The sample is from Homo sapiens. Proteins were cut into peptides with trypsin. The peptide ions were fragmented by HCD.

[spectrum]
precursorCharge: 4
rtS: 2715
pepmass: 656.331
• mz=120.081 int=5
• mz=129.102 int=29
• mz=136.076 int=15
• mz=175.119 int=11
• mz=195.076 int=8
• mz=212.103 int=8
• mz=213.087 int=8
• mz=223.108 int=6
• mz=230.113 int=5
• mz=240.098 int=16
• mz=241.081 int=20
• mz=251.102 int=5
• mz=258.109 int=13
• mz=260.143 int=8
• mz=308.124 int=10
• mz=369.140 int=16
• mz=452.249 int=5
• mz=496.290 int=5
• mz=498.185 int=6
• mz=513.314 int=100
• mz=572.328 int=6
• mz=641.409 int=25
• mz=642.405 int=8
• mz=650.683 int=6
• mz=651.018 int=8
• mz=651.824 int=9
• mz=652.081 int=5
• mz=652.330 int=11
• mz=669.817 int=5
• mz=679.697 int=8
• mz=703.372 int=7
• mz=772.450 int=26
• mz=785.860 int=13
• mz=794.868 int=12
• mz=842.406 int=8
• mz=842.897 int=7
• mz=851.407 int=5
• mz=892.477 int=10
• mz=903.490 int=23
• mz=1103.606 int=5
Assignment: QEQEASPDRTTLYSLMMKPIQR
Estimated confidence: 0.90
Not ruled out: nothing close
Modified residues: none | Chemical formula: C111H184N32O37S2 | Calculated monoisotopic mass: 2621.2942 Da | From protein: Rho guanine nucleotide exchange factor 10 (ARHGEF10, O15013) | Residues: 545-566 | Organism: Homo sapiens | Neutral mass: 2621.295 Da | Stretches of unproven order: Q1-E2, Q3-E4, P7-Y13, S14-L15, P19-Q21
Identified fragments: 136.076 immonium Y, 175.119 y1, 213.087 internal PD, 223.108 internal YS-CO, 230.113 a2, 240.098 b2-H2O, 241.081 b2-NH3, 251.102 internal YS, 258.109 b2, 260.143 internal MK, 369.140 b3-NH3, 452.249 y7^2, 496.290 y4-NH3, 498.185 b4-NH3, 513.314 y4, 641.409 y5, 650.683 y16^3, 651.018 y16^3 13C, 651.824 precursor-H2O^4, 669.817 b12-H2O^2, 679.697 y17^3, 703.372 y18^3, 772.450 y6, 794.868 b14-H2O^2, 851.407 b15-H2O^2, 903.490 y7, 1103.606 y9